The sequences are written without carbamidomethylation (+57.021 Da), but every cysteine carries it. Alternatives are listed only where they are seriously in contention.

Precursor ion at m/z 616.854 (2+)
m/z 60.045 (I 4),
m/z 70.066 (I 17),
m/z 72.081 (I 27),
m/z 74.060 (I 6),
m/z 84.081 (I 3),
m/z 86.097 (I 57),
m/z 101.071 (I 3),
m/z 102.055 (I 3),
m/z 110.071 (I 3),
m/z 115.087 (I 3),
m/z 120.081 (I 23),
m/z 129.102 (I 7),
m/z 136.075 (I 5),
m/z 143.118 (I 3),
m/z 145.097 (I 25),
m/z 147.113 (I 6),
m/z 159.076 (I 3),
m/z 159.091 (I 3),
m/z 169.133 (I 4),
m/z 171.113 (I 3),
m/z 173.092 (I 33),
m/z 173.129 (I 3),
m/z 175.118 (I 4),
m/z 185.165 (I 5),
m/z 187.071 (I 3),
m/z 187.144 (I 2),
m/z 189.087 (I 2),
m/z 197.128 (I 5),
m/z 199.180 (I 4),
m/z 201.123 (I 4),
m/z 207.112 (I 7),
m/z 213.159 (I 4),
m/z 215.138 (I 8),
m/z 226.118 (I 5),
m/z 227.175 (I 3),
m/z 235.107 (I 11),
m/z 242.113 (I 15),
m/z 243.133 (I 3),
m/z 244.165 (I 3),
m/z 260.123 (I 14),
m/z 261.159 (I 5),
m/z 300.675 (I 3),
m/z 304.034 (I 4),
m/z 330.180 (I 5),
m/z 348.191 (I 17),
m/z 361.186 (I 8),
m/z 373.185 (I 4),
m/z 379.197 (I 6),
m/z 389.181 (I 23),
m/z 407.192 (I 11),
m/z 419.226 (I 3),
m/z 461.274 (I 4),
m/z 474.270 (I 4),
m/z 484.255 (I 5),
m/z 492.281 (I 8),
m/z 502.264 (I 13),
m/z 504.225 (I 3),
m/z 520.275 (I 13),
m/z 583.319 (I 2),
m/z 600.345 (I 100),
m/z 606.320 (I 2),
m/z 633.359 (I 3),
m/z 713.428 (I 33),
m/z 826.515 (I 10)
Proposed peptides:
* TASFIIPTLNR [0.99]
Mods: none | Molecular formula: C56H93N15O16 | Calculated monoisotopic mass: 1231.6925 Da | Cleavages seen: 6 of 10 | Source protein: ATP-dependent RNA helicase VAD1 (VAD1, Q58Z64) | Species: Cryptococcus neoformans
Fragment assignments:
m/z 60.045 (I 4) "Imm-S",
m/z 70.066 (I 17) "Imm-P",
m/z 72.081 (I 27) "?",
m/z 74.060 (I 6) "a1",
m/z 84.081 (I 3) "?",
m/z 86.097 (I 57) "Imm-L/I",
m/z 101.071 (I 3) "?",
m/z 102.055 (I 3) "?",
m/z 110.071 (I 3) "?",
m/z 115.087 (I 3) "?",
m/z 120.081 (I 23) "Imm-F",
m/z 129.102 (I 7) "?",
m/z 136.075 (I 5) "?",
m/z 143.118 (I 3) "?",
m/z 145.097 (I 25) "a2",
m/z 147.113 (I 6) "?",
m/z 159.076 (I 3) "internal AS",
m/z 159.091 (I 3) "?",
m/z 169.133 (I 4) "?",
m/z 171.113 (I 3) "?",
m/z 173.092 (I 33) "b2",
m/z 173.129 (I 3) "?",
m/z 175.118 (I 4) "y1",
m/z 185.165 (I 5) "?",
m/z 187.071 (I 3) "?",
m/z 187.144 (I 2) "internal TL-CO",
m/z 189.087 (I 2) "?",
m/z 197.128 (I 5) "internal TL-H2O",
m/z 199.180 (I 4) "internal II-CO",
m/z 201.123 (I 4) "?",
m/z 207.112 (I 7) "internal SF-CO",
m/z 213.159 (I 4) "?",
m/z 215.138 (I 8) "internal TL",
m/z 226.118 (I 5) "?",
m/z 227.175 (I 3) "internal II",
m/z 235.107 (I 11) "internal SF",
m/z 242.113 (I 15) "b3-H2O",
m/z 243.133 (I 3) "?",
m/z 244.165 (I 3) "?",
m/z 260.123 (I 14) "b3",
m/z 261.159 (I 5) "internal FI",
m/z 300.675 (I 3) "y5^2+",
m/z 304.034 (I 4) "?",
m/z 330.180 (I 5) "internal SFI-H2O",
m/z 348.191 (I 17) "internal SFI",
m/z 361.186 (I 8) "?",
m/z 373.185 (I 4) "?",
m/z 379.197 (I 6) "a4",
m/z 389.181 (I 23) "b4-H2O",
m/z 407.192 (I 11) "b4",
m/z 419.226 (I 3) "internal ASFI",
m/z 461.274 (I 4) "internal SFII",
m/z 474.270 (I 4) "?",
m/z 484.255 (I 5) "?",
m/z 492.281 (I 8) "a5",
m/z 502.264 (I 13) "b5-H2O",
m/z 504.225 (I 3) "?",
m/z 520.275 (I 13) "b5",
m/z 583.319 (I 2) "y5-NH3",
m/z 600.345 (I 100) "y5",
m/z 606.320 (I 2) "?",
m/z 633.359 (I 3) "b6",
m/z 713.428 (I 33) "y6",
m/z 826.515 (I 10) "y7"

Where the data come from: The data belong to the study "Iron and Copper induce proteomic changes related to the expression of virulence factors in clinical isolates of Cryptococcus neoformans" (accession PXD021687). The biological material was derived from Cryptococcus neoformans VNI. Cells were broken by bead beating in lysis buffer and the cytoplasmic extract was cleaned on a concentrator gel. Proteins were reduced, alkylated and digested in-gel with trypsin. Label-free nanoLC-MS/MS was run on an EASY-nLC1000 with a Q Exactive HF. Sample conditions: strain: clinical isolate 2807 (VNI); material: cytoplasmic protein extract of yeast cells; medium: minimal medium. Protein cleavage by trypsin. Source instrument: Q Exactive HF.